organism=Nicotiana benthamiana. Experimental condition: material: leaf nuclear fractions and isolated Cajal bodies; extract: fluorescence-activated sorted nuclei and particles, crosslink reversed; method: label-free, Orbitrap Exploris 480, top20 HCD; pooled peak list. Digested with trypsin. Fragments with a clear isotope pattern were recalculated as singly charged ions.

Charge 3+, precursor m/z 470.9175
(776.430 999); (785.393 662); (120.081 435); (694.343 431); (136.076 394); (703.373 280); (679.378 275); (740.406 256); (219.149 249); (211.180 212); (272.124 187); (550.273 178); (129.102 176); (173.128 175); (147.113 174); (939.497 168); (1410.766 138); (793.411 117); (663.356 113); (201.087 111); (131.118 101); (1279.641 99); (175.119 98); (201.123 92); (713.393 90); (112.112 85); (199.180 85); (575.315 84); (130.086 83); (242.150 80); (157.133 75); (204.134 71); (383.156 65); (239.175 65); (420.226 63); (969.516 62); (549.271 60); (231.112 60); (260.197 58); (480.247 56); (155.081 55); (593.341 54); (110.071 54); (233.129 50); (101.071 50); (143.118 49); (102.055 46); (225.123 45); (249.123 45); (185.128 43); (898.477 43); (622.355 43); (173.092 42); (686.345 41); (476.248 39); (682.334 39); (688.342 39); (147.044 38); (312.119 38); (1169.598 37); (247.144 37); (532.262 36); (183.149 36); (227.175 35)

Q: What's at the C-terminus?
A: Lysine (K)

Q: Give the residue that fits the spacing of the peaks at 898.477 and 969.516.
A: Gap 71.039: alanine (A), residue mass 71.037.

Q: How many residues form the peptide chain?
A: Its length is 13 residues.

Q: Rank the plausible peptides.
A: IQAEAIPHAFEGK (0.99)

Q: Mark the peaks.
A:
147.113: y1
204.134: y2
480.247: y4
688.342: y6
785.393: y7
898.477: y8
969.516: y9
1169.598: y11
242.150: b2
129.102: y1-H2O
130.086: y1-NH3
1279.641: y12-H2O
225.123: b2-NH3
272.124: int. AEA
101.071: imm Q
102.055: imm E
110.071: imm H
120.081: imm F

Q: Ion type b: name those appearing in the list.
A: b2.

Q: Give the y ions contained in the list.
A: y1, y2, y4, y6, y7, y8, y9 and y11.

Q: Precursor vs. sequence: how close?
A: The calculated m/z equals 470.9174; accordingly, the error equals +0.3 ppm.